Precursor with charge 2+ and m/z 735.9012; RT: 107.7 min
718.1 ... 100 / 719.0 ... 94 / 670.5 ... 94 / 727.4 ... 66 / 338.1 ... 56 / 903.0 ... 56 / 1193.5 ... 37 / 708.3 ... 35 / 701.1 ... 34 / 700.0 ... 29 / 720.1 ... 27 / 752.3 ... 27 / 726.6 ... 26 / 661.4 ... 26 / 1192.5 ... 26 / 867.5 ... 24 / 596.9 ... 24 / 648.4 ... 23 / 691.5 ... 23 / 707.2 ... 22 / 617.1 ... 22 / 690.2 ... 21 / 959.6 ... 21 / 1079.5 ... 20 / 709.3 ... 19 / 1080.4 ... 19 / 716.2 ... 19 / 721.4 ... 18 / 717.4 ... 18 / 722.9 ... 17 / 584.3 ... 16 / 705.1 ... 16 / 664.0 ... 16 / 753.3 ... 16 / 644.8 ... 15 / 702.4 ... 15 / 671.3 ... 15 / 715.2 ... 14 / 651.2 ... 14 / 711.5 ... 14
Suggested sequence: LGQPQDIANAALFL, likely
Neutral mass: 1469.788 Da
Fragment assignments: 648.4 y6, 702.4 y7-NH3, 752.3 b7, 753.3 b7 isotope, 1079.5 b11, 1192.5 b12

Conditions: Sample source (organism): Escherichia coli. Sample details: method: C18 nanoLC, Orbitrap Fusion Lumos, positive mode, DDA CID. Digest: trypsin. Method used for fragmentation: CID. Fragments were measured at unit resolution, so match them within 0.5 m/z.